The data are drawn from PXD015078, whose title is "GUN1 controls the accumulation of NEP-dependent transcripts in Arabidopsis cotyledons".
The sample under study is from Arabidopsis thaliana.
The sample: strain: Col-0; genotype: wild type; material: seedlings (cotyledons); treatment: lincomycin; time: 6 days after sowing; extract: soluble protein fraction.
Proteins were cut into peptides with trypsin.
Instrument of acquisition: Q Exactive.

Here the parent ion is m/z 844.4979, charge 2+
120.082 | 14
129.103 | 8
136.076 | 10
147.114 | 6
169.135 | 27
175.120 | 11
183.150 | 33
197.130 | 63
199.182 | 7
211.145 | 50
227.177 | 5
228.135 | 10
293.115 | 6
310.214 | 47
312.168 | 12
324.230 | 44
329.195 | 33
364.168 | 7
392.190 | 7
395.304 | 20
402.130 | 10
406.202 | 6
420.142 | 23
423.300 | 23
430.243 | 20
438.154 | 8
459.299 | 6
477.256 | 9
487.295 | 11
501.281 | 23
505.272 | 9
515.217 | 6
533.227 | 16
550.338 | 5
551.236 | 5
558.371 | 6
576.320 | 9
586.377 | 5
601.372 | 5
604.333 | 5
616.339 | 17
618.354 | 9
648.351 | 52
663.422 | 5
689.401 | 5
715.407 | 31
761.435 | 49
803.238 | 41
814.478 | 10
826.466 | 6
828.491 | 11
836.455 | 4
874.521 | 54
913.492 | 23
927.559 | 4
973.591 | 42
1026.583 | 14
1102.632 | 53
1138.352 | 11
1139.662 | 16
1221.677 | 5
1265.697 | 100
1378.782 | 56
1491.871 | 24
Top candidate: VPIIYEVLLFATPGR (very high, 99%)
Modified residues: none
Calculated mass: 1686.9709 Da
Mass error: +6.1 ppm
Explained intensity: 76%
Cleavages seen: 12 of 14
Observed mass: 1686.981 Da
Stretches of unproven order: V1-P2, P13-G14
Peak annotations:
mz,ion
120.082,immonium F
136.076,immonium Y
169.135,a2
175.120,y1
183.150,internal PI-CO
197.130,b2
199.182,internal II-CO
211.145,internal PI
227.177,internal II
293.115,internal YE
310.214,b3
312.168,y3-NH3
324.230,internal PII
329.195,y3
395.304,a4
406.202,internal IYE
423.300,b4
430.243,y4
487.295,y9++
501.281,y5
505.272,internal IYEV
616.339,internal PIIYE
648.351,y6
715.407,b6
761.435,y7
814.478,b7
874.521,y8
927.559,b8
973.591,y9
1102.632,y10
1265.697,y11
1378.782,y12
1491.871,y13